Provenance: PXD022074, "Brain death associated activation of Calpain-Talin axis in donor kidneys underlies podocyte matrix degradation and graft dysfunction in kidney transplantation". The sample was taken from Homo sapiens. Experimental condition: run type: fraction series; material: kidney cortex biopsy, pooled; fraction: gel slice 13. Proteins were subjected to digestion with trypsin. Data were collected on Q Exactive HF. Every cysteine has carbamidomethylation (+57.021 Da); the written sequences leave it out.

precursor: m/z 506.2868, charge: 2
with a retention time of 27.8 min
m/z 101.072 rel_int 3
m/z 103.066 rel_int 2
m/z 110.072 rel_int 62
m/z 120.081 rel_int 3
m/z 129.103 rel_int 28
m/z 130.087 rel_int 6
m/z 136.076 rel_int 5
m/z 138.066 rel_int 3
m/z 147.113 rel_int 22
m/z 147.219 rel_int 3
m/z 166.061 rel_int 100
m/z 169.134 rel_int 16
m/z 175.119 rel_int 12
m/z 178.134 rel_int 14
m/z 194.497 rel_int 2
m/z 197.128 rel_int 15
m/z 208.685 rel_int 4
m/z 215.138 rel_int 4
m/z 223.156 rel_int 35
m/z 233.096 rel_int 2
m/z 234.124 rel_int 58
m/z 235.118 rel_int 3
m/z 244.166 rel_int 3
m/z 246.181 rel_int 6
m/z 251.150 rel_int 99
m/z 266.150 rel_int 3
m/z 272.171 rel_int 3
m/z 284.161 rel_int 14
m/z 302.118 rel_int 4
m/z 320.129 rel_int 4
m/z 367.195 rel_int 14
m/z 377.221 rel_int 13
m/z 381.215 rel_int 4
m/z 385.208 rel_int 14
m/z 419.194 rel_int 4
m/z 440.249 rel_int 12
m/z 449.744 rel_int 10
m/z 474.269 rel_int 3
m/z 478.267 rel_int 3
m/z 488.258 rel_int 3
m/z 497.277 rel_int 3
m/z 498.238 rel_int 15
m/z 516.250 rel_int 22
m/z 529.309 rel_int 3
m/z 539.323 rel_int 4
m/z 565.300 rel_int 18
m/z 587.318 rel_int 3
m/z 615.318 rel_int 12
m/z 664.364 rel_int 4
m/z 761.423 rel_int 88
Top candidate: IHPVSTMVK
Estimated confidence: confident
Mods: none | Elemental formula: C45H78N12O12S | Theoretical neutral mass: 1010.5583 Da | Share of listed intensity explained: 65% | Cleavages seen: 8 of 8 | Protein's organism: Homo sapiens | Observed mass: 1010.559 Da
Fragment matches: b2 (251.150); y7 (761.423); H immonium (110.072); a2 (223.156); y1-H2O (129.103); int(PVSTM) (516.250); y1 (147.113); y5 (565.300); int(PV-CO) (169.134); int(PV) (197.128); int(PVST) (385.208); int(PVS) (284.161); y3 (377.221); int(PVSTMV) (615.318); y8^2+ (449.744); y2 (246.181); y1-NH3 (130.087); int(VSTM) (419.194); int(STM-H2O) (302.118); y7^2+ (381.215); y6 (664.364); int(STM) (320.129); y4 (478.267); int(PVS-H2O) (266.150); int(HP) (235.118); precursor-H2O^2+ (497.277); int(TM) (233.096)